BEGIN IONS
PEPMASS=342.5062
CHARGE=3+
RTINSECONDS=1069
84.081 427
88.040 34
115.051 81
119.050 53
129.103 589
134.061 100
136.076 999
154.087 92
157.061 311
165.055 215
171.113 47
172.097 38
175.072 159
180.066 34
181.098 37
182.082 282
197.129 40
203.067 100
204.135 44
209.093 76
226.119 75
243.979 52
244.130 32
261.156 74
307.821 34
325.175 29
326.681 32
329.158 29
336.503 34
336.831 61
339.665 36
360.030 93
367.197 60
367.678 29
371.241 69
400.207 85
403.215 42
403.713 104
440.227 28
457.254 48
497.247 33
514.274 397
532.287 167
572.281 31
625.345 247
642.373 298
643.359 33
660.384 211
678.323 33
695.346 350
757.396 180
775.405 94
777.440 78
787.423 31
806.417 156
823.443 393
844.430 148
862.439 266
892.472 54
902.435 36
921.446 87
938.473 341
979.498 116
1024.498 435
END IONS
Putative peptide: SDKGRDGKY, probability 0.99
Formula: C42H68N14O16; Monoisotopic mass: 1024.4938 Da; Cleavages seen: 5 of 8; Protein: Fibronectin type III domain-containing protein 3B (FNDC3B, Q53EP0); Residues: 321-329; Species: Homo sapiens
Annotation: 84.081: imm(K-NH3), 88.040: imm(D), 136.076: imm(Y), 175.072: a2, 182.082: y1, 203.067: b2, 329.158: int(GRD), 336.503: precursor-H2O+++, 336.831: precursor-NH3+++, 339.665: y6-NH3++, 367.197: y3, 403.713: y7-NH3++, 457.254: int(DKGR), 678.323: y6-NH3, 695.346: y6, 806.417: y7-NH3, 823.443: y7, 844.430: b8, 921.446: y8-NH3, 938.473: y8

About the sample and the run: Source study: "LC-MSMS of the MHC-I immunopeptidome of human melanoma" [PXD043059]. Organism: Homo sapiens. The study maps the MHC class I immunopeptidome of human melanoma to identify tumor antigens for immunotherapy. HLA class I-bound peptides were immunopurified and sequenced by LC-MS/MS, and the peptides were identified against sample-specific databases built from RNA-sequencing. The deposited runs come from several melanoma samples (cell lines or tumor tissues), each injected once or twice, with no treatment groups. Conditions of this sample: extract: MHC class I immunoprecipitated peptides. There was no protease digestion in this experiment. Instrument | orbitrap.